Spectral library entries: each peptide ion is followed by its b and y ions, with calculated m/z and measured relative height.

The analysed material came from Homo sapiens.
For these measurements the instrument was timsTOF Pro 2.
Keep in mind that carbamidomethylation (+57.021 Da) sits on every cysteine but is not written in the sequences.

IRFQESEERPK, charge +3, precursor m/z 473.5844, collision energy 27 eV
244.166/18 (y2)
270.192/17 (b2)
329.680/51 (y5 2+)
337.685/8 (b5 2+)
373.196/22 (y6 2+)
381.201/21 (b6 2+)
400.267/23 (y3)
417.261/36 (b3)
437.717/4 (y7 2+)
529.309/63 (y4)
545.319/71 (b4)
588.294/23 (b9 2+)
636.820/21 (b10 2+)
653.331/5 (y10 2+)
658.352/100 (y5)
674.362/72 (b5)
745.384/45 (y6)
761.394/24 (b6)
874.427/32 (y7)
890.437/9 (b7)
1002.485/21 (y8)
1019.479/19 (b8)

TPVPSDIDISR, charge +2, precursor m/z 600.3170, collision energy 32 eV
199.108/14 (b2)
262.151/8 (y2)
298.176/28 (b3)
375.235/22 (y3)
395.229/6 (b4)
490.262/13 (y4)
603.346/24 (y5)
718.373/8 (y6)
805.405/2 (y7)
825.399/7 (b8)
902.458/100 (y8)
1001.526/19 (y9)
1098.579/3 (y10)

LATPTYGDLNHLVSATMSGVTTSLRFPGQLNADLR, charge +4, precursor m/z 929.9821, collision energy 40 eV
286.176/84 (b3)
288.203/53 (y2)
492.267/15 (y9 2+)
643.852/12 (y11 2+)
701.394/43 (y6)
743.910/49 (y13 2+)
794.434/26 (y14 2+)
844.958/32 (y15 2+)
886.474/58 (y8)
923.003/70 (y17 2+)
932.472/100 (b9)
965.472/30 (b19 2+)
966.518/25 (y18 2+)
1032.039/56 (y19 2+)
1046.515/24 (b10)
1082.563/10 (y20 2+)
1118.081/25 (y21 2+)
1130.595/13 (y10)
1161.597/28 (y22 2+)
1183.574/13 (b11)
1211.131/35 (y23 2+)
1267.673/48 (y24 2+)
1395.727/27 (b13)

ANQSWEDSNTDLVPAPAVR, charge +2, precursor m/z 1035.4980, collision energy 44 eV
314.146/35 (b3)
401.178/28 (b4)
442.277/51 (y4)
513.314/74 (y5)
587.257/26 (b5)
610.367/100 (y6)
709.436/49 (y7)
822.520/33 (y8)
831.327/17 (b7)
1133.449/7 (b10)
1152.637/28 (y11)
1239.669/35 (y12)
1248.476/7 (b11)
1354.696/37 (y13)
1460.629/38 (b13)
1483.739/30 (y14)
1669.818/8 (y15)

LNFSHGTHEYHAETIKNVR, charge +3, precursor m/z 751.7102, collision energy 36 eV
228.134/47 (b2)
300.150/11 (b5 2+)
365.732/46 (y6 2+)
375.203/19 (b3)
388.230/71 (y3)
447.714/20 (b8 2+)
462.235/31 (b4)
465.772/38 (y8 2+)
512.236/43 (b9 2+)
516.325/26 (y4)
534.301/60 (y9 2+)
593.767/36 (b10 2+)
599.294/9 (b5)
615.833/58 (y10 2+)
629.409/17 (y5)
656.315/22 (b6)
662.297/86 (b11 2+)
680.354/19 (y11 2+)
697.815/40 (b12 2+)
730.457/64 (y6)
748.884/31 (y12 2+)
757.363/35 (b7)
812.861/100 (b14 2+)
827.918/19 (y14 2+)
859.500/60 (y7)
894.422/9 (b8)
896.448/55 (y15 2+)
930.537/41 (y8)
939.964/11 (y16 2+)
1013.498/8 (y17 2+)
1023.464/19 (b9)
1040.006/26 (b18 2+)
1067.596/8 (y9)
1070.520/41 (y18 2+)
1186.528/41 (b10)
1230.659/18 (y10)
1323.587/17 (b11)
1359.702/11 (y11)
1654.830/31 (y14)

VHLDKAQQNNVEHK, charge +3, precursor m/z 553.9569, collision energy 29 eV
237.135/24 (b2)
284.172/100 (y2)
370.688/27 (y6 2+)
413.214/14 (y3)
574.794/83 (b10 2+)
598.313/58 (y10 2+)
624.328/24 (b11 2+)
655.826/49 (y11 2+)
712.368/67 (y12 2+)
740.369/55 (y6)
1067.523/43 (y9)
1148.581/12 (b10)

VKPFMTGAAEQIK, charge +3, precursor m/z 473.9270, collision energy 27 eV
228.171/93 (b2)
260.197/59 (y2)
388.255/49 (y3)
472.292/10 (b4)
517.298/49 (y4)
588.335/93 (y5)
596.805/77 (y11 2+)
659.372/46 (y6)
660.853/67 (y12 2+)
716.394/94 (y7)
761.401/73 (b7)
817.441/66 (y8)
948.482/100 (y9)
1095.550/68 (y10)

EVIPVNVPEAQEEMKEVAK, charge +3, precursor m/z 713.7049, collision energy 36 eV
229.118/28 (b2)
446.261/29 (y4)
546.274/24 (y9 2+)
574.356/32 (y5)
581.792/20 (y10 2+)
694.840/100 (y12 2+)
705.396/10 (y6)
744.374/24 (y13 2+)
801.396/50 (y14 2+)
834.439/63 (y7)
899.456/42 (y16 2+)
955.998/11 (y17 2+)
963.482/44 (y8)
1162.577/19 (y10)
1388.673/22 (y12)
1601.784/11 (y14)

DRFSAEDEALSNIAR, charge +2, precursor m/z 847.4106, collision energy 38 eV
419.204/58 (b3)
506.236/67 (b4)
560.315/100 (y5)
706.315/12 (b6)
821.342/33 (b7)
873.479/40 (y8)
988.506/26 (y9)
1021.422/38 (b9)
1134.506/55 (b10)
1422.686/31 (y13)
1519.702/24 (b14)

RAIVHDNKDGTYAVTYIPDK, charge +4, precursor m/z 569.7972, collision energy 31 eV
228.146/18 (b2)
262.140/15 (y2)
289.182/8 (b5 2+)
341.230/13 (b3)
346.696/16 (b6 2+)
359.193/100 (y3)
403.717/3 (b7 2+)
440.298/31 (b4)
467.764/29 (b8 2+)
472.277/16 (y4)
525.278/16 (b9 2+)
553.789/17 (b10 2+)
577.357/12 (b5)
604.313/20 (b11 2+)
614.316/6 (y11 2+)
635.340/3 (y5)
671.830/17 (y12 2+)
685.844/19 (b12 2+)
692.384/13 (b6)
721.363/15 (b13 2+)
735.877/6 (y13 2+)
736.388/16 (y6)
770.897/13 (b14 2+)
806.427/12 (b7)
835.456/17 (y7)
906.493/10 (y8)
934.522/3 (b8)
1049.549/7 (b9)
1441.718/10 (b13)